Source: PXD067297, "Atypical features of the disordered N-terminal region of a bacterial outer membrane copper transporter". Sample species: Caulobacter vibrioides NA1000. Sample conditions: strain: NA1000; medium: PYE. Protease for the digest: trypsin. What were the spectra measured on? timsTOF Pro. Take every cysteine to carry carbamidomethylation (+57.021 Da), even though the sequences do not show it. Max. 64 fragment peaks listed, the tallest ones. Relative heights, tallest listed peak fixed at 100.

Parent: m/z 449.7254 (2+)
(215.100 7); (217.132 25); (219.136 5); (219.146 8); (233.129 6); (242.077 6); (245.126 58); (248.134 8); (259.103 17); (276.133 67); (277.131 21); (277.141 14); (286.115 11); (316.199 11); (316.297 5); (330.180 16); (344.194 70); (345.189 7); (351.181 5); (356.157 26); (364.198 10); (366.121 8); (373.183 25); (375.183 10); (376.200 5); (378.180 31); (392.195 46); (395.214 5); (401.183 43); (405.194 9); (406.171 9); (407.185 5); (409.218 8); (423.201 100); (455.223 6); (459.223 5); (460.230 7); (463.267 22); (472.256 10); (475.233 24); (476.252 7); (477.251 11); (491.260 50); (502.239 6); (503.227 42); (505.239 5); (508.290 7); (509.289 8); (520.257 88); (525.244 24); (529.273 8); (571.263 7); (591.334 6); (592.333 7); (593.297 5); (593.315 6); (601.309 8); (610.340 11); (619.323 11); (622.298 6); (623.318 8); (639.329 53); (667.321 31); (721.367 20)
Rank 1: FQFPFVN
ID confidence: fair
Close rivals: nothing close
Precursor neutral mass: 897.436 Da
Assignments:
(215.100 7) (y2-NH3); (217.132 25) (unknown); (219.136 5) (unknown); (219.146 8) (unknown); (233.129 6) (unknown); (242.077 6) (unknown); (245.126 58) (unknown); (248.134 8) (unknown); (259.103 17) (b2-NH3); (276.133 67) (b2); (277.131 21) (unknown); (277.141 14) (unknown); (286.115 11) (unknown); (316.199 11) (unknown); (316.297 5) (unknown); (330.180 16) (unknown); (344.194 70) (internal PFV); (345.189 7) (unknown); (351.181 5) (unknown); (356.157 26) (unknown); (364.198 10) (unknown); (366.121 8) (unknown); (373.183 25) (unknown); (375.183 10) (unknown); (376.200 5) (unknown); (378.180 31) (unknown); (392.195 46) (internal FPF); (395.214 5) (a3); (401.183 43) (unknown); (405.194 9) (b3-H2O); (406.171 9) (b3-NH3); (407.185 5) (unknown); (409.218 8) (unknown); (423.201 100) (b3); (455.223 6) (unknown); (459.223 5) (y4-NH3); (460.230 7) (unknown); (463.267 22) (unknown); (472.256 10) (unknown); (475.233 24) (unknown); (476.252 7) (y4); (477.251 11) (unknown); (491.260 50) (internal FPFV); (502.239 6) (b4-H2O); (503.227 42) (b4-NH3); (505.239 5) (unknown); (508.290 7) (unknown); (509.289 8) (unknown); (520.257 88) (b4); (525.244 24) (unknown); (529.273 8) (unknown); (571.263 7) (unknown); (591.334 6) (unknown); (592.333 7) (unknown); (593.297 5) (unknown); (593.315 6) (unknown); (601.309 8) (unknown); (610.340 11) (unknown); (619.323 11) (unknown); (622.298 6) (unknown); (623.318 8) (y5); (639.329 53) (a5); (667.321 31) (b5); (721.367 20) (unknown)